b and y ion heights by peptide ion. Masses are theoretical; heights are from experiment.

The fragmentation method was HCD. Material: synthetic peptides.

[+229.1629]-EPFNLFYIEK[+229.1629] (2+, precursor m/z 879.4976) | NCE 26
359.213 → 100 [b1+]
376.276 → 36 [y1+]
505.318 → 18 [y2+]
603.334 → 9 [b3+]
618.402 → 15 [y3+]
700.395 → 44 [y9++]
717.377 → 12 [b4+]
781.466 → 21 [y4+]
830.461 → 18 [b5+]
928.534 → 27 [y5+]
977.529 → 21 [b6+]
1041.618 → 3 [y6+]
1140.593 → 11 [b7+]
1155.661 → 5 [y7+]
1253.677 → 10 [b8+]
1382.719 → 23 [b9+]
1399.782 → 100 [y9+]

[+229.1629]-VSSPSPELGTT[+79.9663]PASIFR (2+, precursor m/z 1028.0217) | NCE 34
175.119 → 16 [y1+]
322.187 → 6 [y2+]
329.239 → 32 [b1+]
416.271 → 22 [b2+]
435.271 → 5 [y3+]
503.303 → 35 [b3+]
522.303 → 9 [y4+]
687.387 → 16 [b5+]
690.393 → 100 [y6+]
913.483 → 17 [b7+]
1026.567 → 12 [b8+]
1083.588 → 5 [b9+]

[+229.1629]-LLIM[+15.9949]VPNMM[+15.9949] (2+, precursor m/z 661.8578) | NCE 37
166.053 → 43 [y1+]
297.094 → 27 [y2+]
343.254 → 14 [b1+]
411.137 → 3 [y3+]
456.338 → 33 [b2+]
508.189 → 23 [y4+]
569.422 → 59 [b3+]
607.258 → 2 [y5+]
716.458 → 100 [b4+]
815.526 → 55 [b5+]
1026.622 → 11 [b7+]

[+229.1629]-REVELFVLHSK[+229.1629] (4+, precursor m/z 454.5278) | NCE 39
193.639 → 3 [b1++]
258.161 → 3 [b2++]
300.687 → 20 [y3++]
307.695 → 1 [b3++]
357.229 → 2 [y4++]
372.216 → 33 [b4++]
376.276 → 24 [y1+]
386.271 → 1 [b1+]
406.763 → 1 [y5++]
428.758 → 44 [b5++]
463.308 → 96 [y2+]
480.297 → 3 [y6++]
480.612 → 2 [b10+++]
502.292 → 100 [b6++]
551.827 → 46 [b7++]
600.367 → 18 [y3+]
601.361 → 5 [y8++]
608.369 → 8 [b8++]
713.451 → 3 [y4+]
743.425 → 4 [b4+]
856.509 → 8 [b5+]
1003.577 → 14 [b6+]
1102.646 → 5 [b7+]

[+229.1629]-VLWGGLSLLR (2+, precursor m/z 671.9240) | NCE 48
175.119 → 95 [y1+]
288.203 → 12 [y2+]
329.239 → 100 [b1+]
401.287 → 7 [y3+]
442.323 → 54 [b2+]
488.319 → 6 [y4+]
601.403 → 3 [y5+]
628.402 → 14 [b3+]
658.425 → 3 [y6+]
685.423 → 16 [b4+]
715.446 → 14 [y7+]
742.445 → 46 [b5+]
855.529 → 13 [b6+]
901.525 → 13 [y8+]
942.561 → 11 [b7+]
1014.609 → 13 [y9+]

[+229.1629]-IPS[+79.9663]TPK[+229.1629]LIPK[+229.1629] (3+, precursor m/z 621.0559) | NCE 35
343.254 → 100 [b1+]
376.276 → 11 [y1+]
440.307 → 1 [b2+]
473.328 → 60 [y2+]
528.881 → 2 [y5++]
577.407 → 48 [y6++]
586.413 → 11 [y3+]
627.931 → 30 [y7++]
638.378 → 2 [b7++]
694.920 → 4 [b8++]
699.497 → 4 [y4+]
759.957 → 6 [y9++]

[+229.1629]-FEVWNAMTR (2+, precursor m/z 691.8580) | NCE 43
175.119 → 77 [y1+]
276.167 → 16 [y2+]
377.239 → 37 [b1+]
407.207 → 11 [y3+]
478.244 → 7 [y4+]
506.281 → 100 [b2+]
592.287 → 12 [y5+]
605.350 → 85 [b3+]
778.366 → 15 [y6+]
791.429 → 27 [b4+]
877.435 → 24 [y7+]
905.472 → 35 [b5+]
976.509 → 12 [b6+]
1006.477 → 11 [y8+]
1107.549 → 1 [b7+]

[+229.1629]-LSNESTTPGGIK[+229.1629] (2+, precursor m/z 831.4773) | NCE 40
343.254 → 48 [b1+]
376.276 → 87 [y1+]
430.286 → 31 [b2+]
489.360 → 12 [y2+]
544.329 → 32 [b3+]
546.381 → 15 [y3+]
603.403 → 16 [y4+]
673.372 → 34 [b4+]
700.456 → 100 [y5+]
760.404 → 27 [b5+]
801.503 → 17 [y6+]
861.452 → 22 [b6+]
902.551 → 6 [y7+]
962.499 → 22 [b7+]
989.583 → 14 [y8+]
1116.573 → 7 [b9+]
1173.595 → 10 [b10+]
1319.700 → 5 [y11+]

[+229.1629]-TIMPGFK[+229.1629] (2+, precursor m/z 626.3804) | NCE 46
331.218 → 100 [b1+]
376.276 → 24 [y1+]
444.302 → 58 [b2+]
523.344 → 12 [y2+]
575.342 → 19 [b3+]
580.366 → 13 [y3+]
672.395 → 2 [b4+]
677.418 → 49 [y4+]
729.417 → 3 [b5+]
808.459 → 8 [y5+]

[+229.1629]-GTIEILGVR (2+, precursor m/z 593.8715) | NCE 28
175.119 → 100 [y1+]
287.192 → 15 [b1+]
331.209 → 9 [y3+]
388.239 → 17 [b2+]
444.293 → 14 [y4+]
501.323 → 19 [b3+]
557.377 → 75 [y5+]
630.366 → 100 [b4+]
743.450 → 55 [b5+]
799.504 → 12 [y7+]
856.534 → 44 [b6+]
913.556 → 47 [b7+]
1012.624 → 36 [b8+]

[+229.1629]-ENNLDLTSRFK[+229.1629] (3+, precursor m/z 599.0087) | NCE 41
340.226 → 3 [y3++]
359.213 → 20 [b1+]
376.276 → 28 [y1+]
383.742 → 5 [y4++]
434.266 → 4 [y5++]
473.256 → 19 [b2+]
490.808 → 85 [y6++]
523.344 → 41 [y2+]
548.322 → 4 [y7++]
587.299 → 50 [b3+]
604.864 → 4 [y8++]
636.841 → 7 [b9++]
661.885 → 5 [y9++]
700.383 → 14 [b4+]
718.907 → 14 [y10++]
766.477 → 3 [y4+]
815.410 → 100 [b5+]
867.525 → 4 [y5+]
928.494 → 12 [b6+]
980.609 → 7 [y6+]
1029.541 → 3 [b7+]
1095.636 → 8 [y7+]
1116.573 → 2 [b8+]
1208.720 → 3 [y8+]
1322.763 → 2 [y9+]
1419.743 → 1 [b10+]
1436.806 → 2 [y10+]